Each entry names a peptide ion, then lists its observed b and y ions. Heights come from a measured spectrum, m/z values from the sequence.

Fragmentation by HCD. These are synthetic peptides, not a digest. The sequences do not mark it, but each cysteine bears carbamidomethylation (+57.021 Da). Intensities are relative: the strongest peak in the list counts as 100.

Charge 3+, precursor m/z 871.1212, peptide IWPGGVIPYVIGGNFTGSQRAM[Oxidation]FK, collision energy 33
pk 147.113 6 "y_1"
pk 294.181 3 "y_2"
pk 300.171 32 "b_2"
pk 441.217 3 "y_3"
pk 708.838 9 "y_13 2+"
pk 765.380 12 "y_14 2+"
pk 814.914 15 "y_15 2+"
pk 896.446 4 "y_16 2+"
pk 940.467 9 "y_8"
pk 944.972 100 "y_17 2+"
pk 1001.514 16 "y_18 2+"
pk 1041.515 9 "y_9"
pk 1108.070 5 "y_21 2+"
pk 1156.596 19 "y_22 2+"
pk 1188.583 4 "y_10"
pk 1359.647 6 "y_12"
pk 1416.669 22 "y_13"
pk 1529.753 9 "y_14"
pk 1628.821 4 "y_15"
pk 1888.937 7 "y_17"

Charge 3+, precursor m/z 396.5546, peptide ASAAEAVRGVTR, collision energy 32
pk 159.076 20 "b_2"
pk 175.119 15 "y_1"
pk 230.114 3 "b_3"
pk 276.167 3 "y_2"
pk 294.682 1 "y_5 2+"
pk 344.217 2 "y_6 2+"
pk 375.235 1 "y_3"
pk 379.735 26 "y_7 2+"
pk 430.193 1 "b_5"
pk 432.257 10 "y_4"
pk 444.257 25 "y_8 2+"
pk 479.775 74 "y_9 2+"
pk 507.272 1 "b_11 2+"
pk 515.294 100 "y_10 2+"
pk 558.810 68 "y_11 2+"

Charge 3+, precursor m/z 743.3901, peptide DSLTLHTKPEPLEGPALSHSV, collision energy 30
pk 203.066 37 "b_2"
pk 205.118 21 "y_2"
pk 316.150 19 "b_3"
pk 342.177 55 "y_3"
pk 355.695 21 "y_7 2+"
pk 384.206 6 "y_8 2+"
pk 417.198 39 "b_4"
pk 429.209 51 "y_4"
pk 530.282 11 "b_5"
pk 542.293 24 "y_5"
pk 553.796 41 "y_11 2+"
pk 561.793 14 "b_10 2+"
pk 613.330 7 "y_6"
pk 666.862 22 "b_12 2+"
pk 667.341 45 "b_6"
pk 710.383 49 "y_7"
pk 730.891 8 "y_14 2+"
pk 731.383 33 "b_13 2+"
pk 759.894 14 "b_14 2+"
pk 767.405 100 "y_8"
pk 768.389 50 "b_7"
pk 781.415 20 "y_15 2+"
pk 808.420 12 "b_15 2+"
pk 843.938 26 "b_16 2+"
pk 849.944 38 "y_16 2+"
pk 896.447 70 "y_9"
pk 900.481 12 "b_17 2+"
pk 906.486 12 "y_17 2+"
pk 943.997 22 "b_18 2+"
pk 957.010 23 "y_18 2+"
pk 1009.531 25 "y_10"
pk 1106.584 43 "y_11"
pk 1122.579 45 "b_10"
pk 1332.679 29 "y_13"
pk 1460.774 7 "y_14"

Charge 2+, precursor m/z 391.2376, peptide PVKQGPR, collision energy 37
pk 175.119 21 "y_1"
pk 197.128 8 "b_2"
pk 272.172 6 "y_2"
pk 293.177 6 "y_5 2+"
pk 329.193 20 "y_3"
pk 453.282 1 "b_4"
pk 457.252 43 "y_4"
pk 585.347 100 "y_5"
pk 684.415 49 "y_6"

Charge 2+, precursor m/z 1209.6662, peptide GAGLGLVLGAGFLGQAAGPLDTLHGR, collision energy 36
pk 175.119 11 "y_1"
pk 232.140 14 "y_2"
pk 299.171 16 "b_4"
pk 356.193 14 "b_5"
pk 369.199 14 "y_3"
pk 469.277 17 "b_6"
pk 568.345 13 "b_7"
pk 583.331 100 "y_5"
pk 908.495 17 "y_8"
pk 965.516 53 "y_9"
pk 1036.553 42 "y_10"
pk 1107.591 51 "y_11"
pk 1235.649 15 "y_12"
pk 1292.671 67 "y_13"
pk 1405.755 42 "y_14"
pk 1609.844 62 "y_16"
pk 1680.882 31 "y_17"
pk 1737.903 66 "y_18"
pk 1850.987 38 "y_19"

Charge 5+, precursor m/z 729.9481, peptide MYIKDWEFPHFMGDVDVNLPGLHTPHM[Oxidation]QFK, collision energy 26
pk 147.113 2 "y_1"
pk 294.181 2 "y_2"
pk 295.111 7 "b_2"
pk 408.195 2 "b_3"
pk 422.240 1 "y_3"
pk 436.889 18 "y_11 3+"
pk 474.583 1 "y_12 3+"
pk 512.598 1 "y_13 3+"
pk 521.250 3 "y_8 2+"
pk 545.621 1 "y_14 3+"
pk 557.257 1 "b_8 2+"
pk 569.275 2 "y_4"
pk 577.792 1 "y_9 2+"
pk 599.930 1 "b_14 3+"
pk 606.303 6 "y_10 2+"
pk 651.317 2 "b_5"
pk 654.830 100 "y_11 2+"
pk 655.328 74 "y_17 3+"
pk 671.295 1 "b_16 3+"
pk 674.335 2 "y_18 3+"
pk 706.334 2 "y_5"
pk 711.372 9 "y_12 2+"
pk 768.393 15 "y_13 2+"
pk 803.387 8 "y_6"
pk 817.927 3 "y_14 2+"
pk 837.396 1 "b_6"
pk 875.441 3 "y_15 2+"
pk 899.392 14 "b_14 2+"
pk 904.435 4 "y_7"
pk 948.926 6 "b_15 2+"
pk 966.439 2 "b_7"
pk 1006.440 28 "b_16 2+"
pk 1055.974 8 "b_17 2+"
pk 1112.995 12 "b_18 2+"
pk 1113.507 19 "b_8"

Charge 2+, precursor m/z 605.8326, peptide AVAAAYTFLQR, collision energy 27
pk 171.113 92 "b_2"
pk 175.119 12 "y_1"
pk 242.150 90 "b_3"
pk 303.178 13 "y_2"
pk 313.187 51 "b_4"
pk 332.692 1 "y_5 2+"
pk 384.224 26 "b_5"
pk 414.224 6 "y_6 2+"
pk 416.262 15 "y_3"
pk 449.743 4 "y_7 2+"
pk 485.261 3 "y_8 2+"
pk 520.780 5 "y_9 2+"
pk 547.287 6 "b_6"
pk 563.330 30 "y_4"
pk 570.314 1 "y_10 2+"
pk 648.335 2 "b_7"
pk 664.378 66 "y_5"
pk 795.404 1 "b_8"
pk 827.441 100 "y_6"
pk 898.478 83 "y_7"
pk 908.488 1 "b_9"
pk 969.515 52 "y_8"
pk 1040.552 80 "y_9"
pk 1139.621 1 "y_10"